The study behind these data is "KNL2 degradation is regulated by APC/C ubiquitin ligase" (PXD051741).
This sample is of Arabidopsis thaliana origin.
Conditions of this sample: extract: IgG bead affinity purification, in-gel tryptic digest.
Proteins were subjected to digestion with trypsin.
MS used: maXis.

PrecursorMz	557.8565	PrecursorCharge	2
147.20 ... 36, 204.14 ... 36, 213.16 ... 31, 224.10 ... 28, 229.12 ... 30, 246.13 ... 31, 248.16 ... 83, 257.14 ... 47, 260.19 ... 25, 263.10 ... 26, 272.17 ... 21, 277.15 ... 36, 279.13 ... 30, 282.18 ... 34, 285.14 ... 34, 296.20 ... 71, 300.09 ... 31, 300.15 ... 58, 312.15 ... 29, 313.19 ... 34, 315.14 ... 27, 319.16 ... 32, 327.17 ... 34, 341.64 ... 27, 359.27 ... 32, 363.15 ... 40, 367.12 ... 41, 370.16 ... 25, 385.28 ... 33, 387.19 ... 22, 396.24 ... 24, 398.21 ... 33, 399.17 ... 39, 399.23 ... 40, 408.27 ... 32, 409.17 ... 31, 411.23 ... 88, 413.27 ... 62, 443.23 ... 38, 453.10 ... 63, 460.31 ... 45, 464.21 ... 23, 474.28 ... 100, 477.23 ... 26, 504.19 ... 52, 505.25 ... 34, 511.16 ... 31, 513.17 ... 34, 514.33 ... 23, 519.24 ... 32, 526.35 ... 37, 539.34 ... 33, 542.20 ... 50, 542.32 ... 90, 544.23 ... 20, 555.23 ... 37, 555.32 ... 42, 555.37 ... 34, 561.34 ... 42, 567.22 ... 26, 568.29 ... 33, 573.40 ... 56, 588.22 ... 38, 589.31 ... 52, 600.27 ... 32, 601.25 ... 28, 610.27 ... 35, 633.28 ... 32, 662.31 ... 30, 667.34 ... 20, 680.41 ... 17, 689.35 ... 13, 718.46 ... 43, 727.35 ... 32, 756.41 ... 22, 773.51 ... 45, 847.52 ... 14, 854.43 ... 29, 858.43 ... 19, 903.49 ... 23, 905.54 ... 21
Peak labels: 248.16: y2 | 460.31: y4 | 573.40: y5 | 773.51: y7 | 229.12: b2 | 542.32: b5 | 411.23: b4-H2O | 514.33: a5
Best hit: IDLSLLVITK (90%)
Molecular formula: C52H95N11O15 | Calculated mass: 1113.7009 Da | Error: -2.2 ppm | Matched intensity: 16% | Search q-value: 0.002 | Observed mass: 1113.698 Da